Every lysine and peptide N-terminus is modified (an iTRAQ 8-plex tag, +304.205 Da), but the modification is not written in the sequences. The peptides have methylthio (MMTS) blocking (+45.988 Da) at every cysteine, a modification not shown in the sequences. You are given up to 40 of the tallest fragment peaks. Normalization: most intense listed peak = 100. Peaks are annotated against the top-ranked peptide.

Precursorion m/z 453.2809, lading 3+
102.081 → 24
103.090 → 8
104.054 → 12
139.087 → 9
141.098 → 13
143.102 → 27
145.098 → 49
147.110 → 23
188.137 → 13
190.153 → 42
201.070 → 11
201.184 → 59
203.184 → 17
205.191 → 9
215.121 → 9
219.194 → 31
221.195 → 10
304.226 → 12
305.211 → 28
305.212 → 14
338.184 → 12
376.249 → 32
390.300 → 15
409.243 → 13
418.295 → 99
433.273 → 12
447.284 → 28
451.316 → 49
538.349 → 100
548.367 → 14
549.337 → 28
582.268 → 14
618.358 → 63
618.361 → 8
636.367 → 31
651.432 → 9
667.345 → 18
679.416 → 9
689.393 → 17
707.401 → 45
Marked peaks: 104.054 imm(M), 305.212 tag ion, 390.300 a1, 418.295 b1, 451.316 y1, 538.349 y2, 549.337 b2, 618.358 b3-H2O, 636.367 b3, 651.432 y3, 679.416 prec++, 689.393 b4-H2O, 707.401 b4
Peptide call: LMSAISK (high)
Modified residues: only the fixed ones
Elemental formula: C46[13C]14H108N14[15N]2O16S
Precursor error: -3.8 ppm
Bonds covered: 6 of 6
Order not fixed by the main ion series: none

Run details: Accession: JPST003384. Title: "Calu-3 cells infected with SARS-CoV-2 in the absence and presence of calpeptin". The sample originates from Homo sapiens. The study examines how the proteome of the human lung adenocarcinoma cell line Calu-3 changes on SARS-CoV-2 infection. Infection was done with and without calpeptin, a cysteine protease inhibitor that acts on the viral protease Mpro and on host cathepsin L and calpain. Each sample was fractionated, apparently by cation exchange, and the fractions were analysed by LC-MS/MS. Sample details: strain: Calu-3; material: cells. Proteins were digested with trypsin. Mass spectrometer: TripleTOF 5600.